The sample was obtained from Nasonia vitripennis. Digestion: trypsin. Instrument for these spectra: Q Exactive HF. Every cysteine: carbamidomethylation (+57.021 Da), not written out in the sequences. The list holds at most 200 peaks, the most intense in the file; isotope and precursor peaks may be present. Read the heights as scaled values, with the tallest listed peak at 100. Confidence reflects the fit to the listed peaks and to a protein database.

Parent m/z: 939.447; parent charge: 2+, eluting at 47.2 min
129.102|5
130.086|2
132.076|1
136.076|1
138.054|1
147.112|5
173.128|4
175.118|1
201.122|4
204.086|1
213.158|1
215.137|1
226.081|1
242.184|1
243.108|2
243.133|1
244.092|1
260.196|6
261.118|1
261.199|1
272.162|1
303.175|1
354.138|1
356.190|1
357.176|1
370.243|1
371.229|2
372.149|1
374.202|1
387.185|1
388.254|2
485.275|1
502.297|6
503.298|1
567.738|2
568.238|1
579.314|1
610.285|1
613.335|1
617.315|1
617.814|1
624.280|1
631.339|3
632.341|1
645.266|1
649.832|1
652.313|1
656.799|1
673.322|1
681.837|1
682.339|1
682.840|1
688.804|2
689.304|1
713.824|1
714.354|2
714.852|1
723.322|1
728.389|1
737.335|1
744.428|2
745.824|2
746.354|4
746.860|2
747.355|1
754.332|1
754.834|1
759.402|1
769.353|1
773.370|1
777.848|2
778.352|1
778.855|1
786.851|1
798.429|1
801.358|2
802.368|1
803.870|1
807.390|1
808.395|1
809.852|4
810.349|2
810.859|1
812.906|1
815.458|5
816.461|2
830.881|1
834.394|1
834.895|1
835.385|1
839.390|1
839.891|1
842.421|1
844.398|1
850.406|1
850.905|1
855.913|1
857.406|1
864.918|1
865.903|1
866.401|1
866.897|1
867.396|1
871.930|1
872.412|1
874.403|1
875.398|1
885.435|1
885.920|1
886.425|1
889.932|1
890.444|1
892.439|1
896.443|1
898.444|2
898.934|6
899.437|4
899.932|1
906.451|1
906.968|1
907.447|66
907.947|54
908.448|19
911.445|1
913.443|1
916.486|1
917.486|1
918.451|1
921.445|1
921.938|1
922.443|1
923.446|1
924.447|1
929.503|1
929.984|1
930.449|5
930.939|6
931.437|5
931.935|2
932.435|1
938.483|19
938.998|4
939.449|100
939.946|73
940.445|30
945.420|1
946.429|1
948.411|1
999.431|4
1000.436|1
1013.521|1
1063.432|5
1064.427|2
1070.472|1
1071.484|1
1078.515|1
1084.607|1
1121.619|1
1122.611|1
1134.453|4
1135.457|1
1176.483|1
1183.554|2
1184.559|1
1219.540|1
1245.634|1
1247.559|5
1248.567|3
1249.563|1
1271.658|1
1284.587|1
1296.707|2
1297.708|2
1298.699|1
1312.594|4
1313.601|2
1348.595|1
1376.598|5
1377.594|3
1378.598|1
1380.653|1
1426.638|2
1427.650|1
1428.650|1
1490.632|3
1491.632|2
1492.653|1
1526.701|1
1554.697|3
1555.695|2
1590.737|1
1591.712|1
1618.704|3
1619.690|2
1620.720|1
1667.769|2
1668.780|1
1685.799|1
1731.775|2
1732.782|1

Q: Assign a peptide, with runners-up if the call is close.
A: SLADEERM[+15.9949]DALENQLK (99%)

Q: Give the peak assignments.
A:
y1 +K	147.112
y2 +L	260.196
y3 +Q	388.254
y4 +N	502.297
y5 +E	631.339
y6 +L	744.428
y7 +A	815.458
y10 2+ +RM[+15.9949]D	617.315
y11 2+ +E	681.837
y12 2+ +E	746.354
y13 2+ +D	803.870
y14 2+ +A	839.390
b2 +SL	201.122
b3 +A	272.162
b4 +D	387.185
b6 +EE	645.266
b8 +RM[+15.9949]	948.411
b9 +D	1063.432
b10 2+ +A	567.738
b11 +L	1247.559
b11 2+	624.280
b12 +E	1376.598
b12 2+	688.804
b13 +N	1490.632
b13 2+	745.824
b14 +Q	1618.704
b14 2+	809.852
b15 +L	1731.775
b15 2+	866.401
y1-H2O	129.102
y1-NH3	130.086
y2-H2O	242.184
y3-H2O	370.243
y3-NH3	371.229
y4-NH3	485.275
y5-H2O	613.335
y7-NH3	798.429
y9-CH4SO	1013.521
y11-CH4SO 2+	649.832
y11-NH3 2+	673.322
y12-CH4SO 2+	714.354
y14-CH4SO 2+	807.390
y14-NH3 2+	830.881
b9-CH4SO	999.431
b10-CH4SO	1070.472
b11-CH4SO	1183.554
b12-CH4SO	1312.594
b13-CH4SO	1426.638
b14-CH4SO	1554.697
a2	173.128
a12	1348.595
p-CH4SO 2+	907.447
p-H2O 2+	930.449
p-NH3 2+	930.939
p 2+	939.449
int. LE-CO	215.137
int. EN-H2O	226.081
int. NQ	243.108
int. LE	243.133
int. EN	244.092
int. ENQ-H2O	354.138
int. NQL	356.190
int. LEN	357.176
int. ENQ	372.149
y2 isotope	261.199
y4 isotope	503.298
b10 2+ isotope	568.238
y10 2+ isotope	617.814
y5 isotope	632.341
y11 2+ isotope	682.339
y11 2+ 2nd isotope	682.840
b12 2+ isotope	689.304
y12-CH4SO 2+ isotope	714.852
y12 2+ isotope	746.860
y12 2+ 2nd isotope	747.355
b14 2+ isotope	810.349
y7 isotope	816.461
y14 2+ isotope	839.891
b15 2+ isotope	866.897
b15 2+ 2nd isotope	867.396
p-CH4SO 2+ isotope	907.947
p-CH4SO 2+ 2nd isotope	908.448
p-NH3 2+ isotope	931.437
p-NH3 2+ 2nd isotope	931.935
p-NH3 2+ 3rd isotope	932.435
p 2+ isotope	939.946
p 2+ 2nd isotope	940.445
b9-CH4SO isotope	1000.436
b9 isotope	1064.427
b10-CH4SO isotope	1071.484
b11-CH4SO isotope	1184.559
b11 isotope	1248.567
b11 2nd isotope	1249.563
b12-CH4SO isotope	1313.601
b12 isotope	1377.594
b12 2nd isotope	1378.598
b13-CH4SO isotope	1427.650
b13-CH4SO 2nd isotope	1428.650
b13 isotope	1491.632
b14-CH4SO isotope	1555.695
b15 isotope	1732.782

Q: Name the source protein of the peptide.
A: Tropomyosin (A0A7M7TA38), residues 322 to 337 (not unique: other genes encoding it, 14).

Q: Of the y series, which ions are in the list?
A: y1, y2, y3, y4, y5, y6, y7, y10, y11, y12, y13 and y14.